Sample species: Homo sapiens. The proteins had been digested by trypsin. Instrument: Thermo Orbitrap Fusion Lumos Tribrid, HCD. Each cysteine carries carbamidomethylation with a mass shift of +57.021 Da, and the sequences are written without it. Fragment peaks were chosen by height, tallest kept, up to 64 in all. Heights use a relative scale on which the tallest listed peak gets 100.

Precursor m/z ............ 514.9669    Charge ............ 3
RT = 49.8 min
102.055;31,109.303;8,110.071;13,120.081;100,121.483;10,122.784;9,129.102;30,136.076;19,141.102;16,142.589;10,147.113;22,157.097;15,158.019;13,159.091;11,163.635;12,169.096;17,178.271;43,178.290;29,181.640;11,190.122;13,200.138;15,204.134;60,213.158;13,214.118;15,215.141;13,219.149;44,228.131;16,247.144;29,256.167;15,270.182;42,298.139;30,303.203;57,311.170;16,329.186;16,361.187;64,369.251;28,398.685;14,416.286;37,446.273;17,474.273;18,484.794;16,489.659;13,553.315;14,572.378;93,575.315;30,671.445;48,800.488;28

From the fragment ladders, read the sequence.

The precursor has m/z 514.9669 and charge 3+, which gives a neutral mass of 1541.879 Da.

y-ion ladder, read starting at the C-terminus, from H2O plus a proton (19.018):
y1 147.113: +128.095 = K
y2 204.134: +57.021 = G
y3 303.203: +99.069 = V
y4 416.286: +113.083 = L/I
y(n) 572.378: +156.092 = tentatively R, or G + V, order unknown
y(n) 671.445: +99.067 = V
y(n) 800.488: +129.043 = E
Between the last y ion and the whole peptide (MH+): 742.40 = an unassigned stretch

b series, read from the N-terminus, starting from a proton (1.007):
b2 247.144: +246.137 = tentatively F + V, order unknown
b3 361.187: +114.043 = N
b4 474.273: +113.086 = L/I
b5 575.315: +101.042 = T

b 575.315 plus y 800.488 differs from the neutral mass plus two protons by 168.09 = tentatively A + P, order unknown

The steps fix [gap 246.137]NLT[gap 168.09]EV[gap 156.092]LVGK, where a mass stands for residues that they leave open. Any L could be I.

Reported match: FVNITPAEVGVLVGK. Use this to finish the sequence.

Gap 246.137 -> FV (246.137)
Gap 168.09 -> PA (168.090)
Gap 156.092 -> GV (156.090)
Total: 1541.882 Da calculated, 1541.879 Da from the precursor.

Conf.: confident
Fragment annotation: 102.06 -> E immonium, 120.08 -> F immonium, 129.10 -> y1-H2O, 141.10 -> internal-PA-CO, 147.11 -> y1, 157.10 -> internal-VG, 169.10 -> internal-PA, 204.13 -> y2, 213.16 -> internal-VL, 214.12 -> internal-VN, 215.14 -> internal-IT, 219.15 -> a2, 247.14 -> b2, 256.17 -> internal-VGV, 270.18 -> internal-GVL, 298.14 -> internal-PAE, 303.20 -> y3, 361.19 -> b3, 369.25 -> internal-VGVL, 416.29 -> y4, 446.27 -> a4, 474.27 -> b4, 484.79 -> y10++, 572.38 -> y6, 575.32 -> b5, 671.45 -> y7, 800.49 -> y8